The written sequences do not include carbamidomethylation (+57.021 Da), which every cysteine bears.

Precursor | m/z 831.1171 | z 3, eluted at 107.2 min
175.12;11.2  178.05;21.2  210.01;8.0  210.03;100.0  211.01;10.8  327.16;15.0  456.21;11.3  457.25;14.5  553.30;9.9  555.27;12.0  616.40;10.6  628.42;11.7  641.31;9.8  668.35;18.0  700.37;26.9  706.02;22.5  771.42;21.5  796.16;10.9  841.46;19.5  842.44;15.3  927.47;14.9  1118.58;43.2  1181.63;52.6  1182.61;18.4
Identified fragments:
m/z 175.12: y1+ +R
m/z 457.25: y4+ +PNA
m/z 700.37: y7+ +GSV
m/z 771.42: y8+ +A
m/z 842.44: y9+ +A
m/z 1181.63: y12+ +PEL
m/z 841.46: y16++
m/z 1118.58: y21++
m/z 1182.61: b11+
m/z 327.16: internal PTQ
m/z 456.21: internal PTQE
Ranked matches:
- AAIPTQEVLMQKPELAAGSVPNAR (highly likely, 90%)
Error: +1.2 ppm
Backbone bonds with an ion: 9 of 23
Neutral mass: 2490.329 Da
Residues the ladder does not order: A1-I3, P4-V8, L9-Q11, P13-L15, G18-V20, P21-A23

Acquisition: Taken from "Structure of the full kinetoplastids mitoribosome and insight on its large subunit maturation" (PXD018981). Species in the dataset: Leishmania tarentolae and Trypanosoma cruzi cruzi. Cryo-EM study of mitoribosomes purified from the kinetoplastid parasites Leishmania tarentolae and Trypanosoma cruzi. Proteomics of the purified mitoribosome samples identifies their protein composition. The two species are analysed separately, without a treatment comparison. The peptides result from digestion with trypsin. Acquisition was done on Q Exactive.